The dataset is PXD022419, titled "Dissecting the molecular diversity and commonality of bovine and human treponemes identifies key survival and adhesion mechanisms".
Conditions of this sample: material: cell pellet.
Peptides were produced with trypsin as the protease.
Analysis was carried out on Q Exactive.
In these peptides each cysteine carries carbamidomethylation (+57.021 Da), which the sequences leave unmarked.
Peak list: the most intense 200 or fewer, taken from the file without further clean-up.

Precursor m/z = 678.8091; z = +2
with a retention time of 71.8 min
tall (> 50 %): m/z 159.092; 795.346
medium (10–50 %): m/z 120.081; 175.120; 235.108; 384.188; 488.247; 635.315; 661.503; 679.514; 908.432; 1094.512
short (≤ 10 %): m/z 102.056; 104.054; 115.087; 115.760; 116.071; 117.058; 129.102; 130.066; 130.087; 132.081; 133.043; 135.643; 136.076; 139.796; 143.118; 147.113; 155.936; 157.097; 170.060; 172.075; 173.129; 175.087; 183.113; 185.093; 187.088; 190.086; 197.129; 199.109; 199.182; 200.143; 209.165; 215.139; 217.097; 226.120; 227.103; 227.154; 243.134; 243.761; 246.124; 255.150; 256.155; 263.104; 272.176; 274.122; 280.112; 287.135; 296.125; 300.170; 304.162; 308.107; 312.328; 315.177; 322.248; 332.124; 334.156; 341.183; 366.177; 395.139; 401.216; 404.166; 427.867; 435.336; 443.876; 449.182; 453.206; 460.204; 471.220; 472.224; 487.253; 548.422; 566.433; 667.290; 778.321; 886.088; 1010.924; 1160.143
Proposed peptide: DFWLCFSPER
Certainty: 0.99
Chemical formula: C63H85N15O17S
Intensity explained: 72%
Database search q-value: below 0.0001
Stretches of unproven order: D1-F2
Fragment matches: y1 at 175.120, y2 at 304.162, y3 at 401.216, y4 at 488.247, y5 at 635.315, y6 at 795.346, y7 at 908.432, y8 at 1094.512, b2 at 263.104, b3 at 449.182, y2-NH3 at 287.135, y3-NH3 at 384.188, y4-NH3 at 471.220, y6-NH3 at 778.321, a2 at 235.108, int. SP-CO at 157.097, int. SP at 185.093, int. PE-CO at 199.109, int. PE at 227.103, int. WL-CO at 272.176, int. LC at 274.122, int. CF-CO at 280.112, int. WL at 300.170, int. CF at 308.107, int. FW at 334.156, int. CFS at 395.139, int. WLC at 460.204, imm(E) at 102.056, imm(F) at 120.081, imm(C(cam)) at 133.043, imm(W) at 159.092, y4-NH3 isotope at 472.224